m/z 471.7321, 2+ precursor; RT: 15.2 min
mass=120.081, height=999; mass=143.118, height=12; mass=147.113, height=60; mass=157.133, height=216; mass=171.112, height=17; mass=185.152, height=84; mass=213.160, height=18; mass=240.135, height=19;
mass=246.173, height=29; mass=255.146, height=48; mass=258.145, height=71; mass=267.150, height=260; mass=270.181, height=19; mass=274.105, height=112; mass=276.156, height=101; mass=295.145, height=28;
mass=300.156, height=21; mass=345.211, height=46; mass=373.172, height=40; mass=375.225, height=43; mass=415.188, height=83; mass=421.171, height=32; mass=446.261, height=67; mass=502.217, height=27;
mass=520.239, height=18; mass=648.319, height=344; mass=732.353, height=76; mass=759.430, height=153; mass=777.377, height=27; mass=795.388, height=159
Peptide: FFSDAVEK
Estimated confidence: 99%
Modified residues: none | Matched intensity: 74% | Observed mass: 941.450 Da | Residues the ladder does not order: S3-D4
Annotation: 120.081 (Imm-F), 143.118 (AV-CO internal), 147.113 (y1), 171.112 (AV internal), 258.145 (y2-H2O), 267.150 (a2), 274.105 (SDA internal), 276.156 (y2), 295.145 (b2), 300.156 (AVE internal), 373.172 (SDAV internal), 375.225 (y3), 421.171 (FSDA internal), 446.261 (y4), 648.319 (y6), 777.377 (y7-H2O), 795.388 (y7)

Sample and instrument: Protein cleavage by trypsin.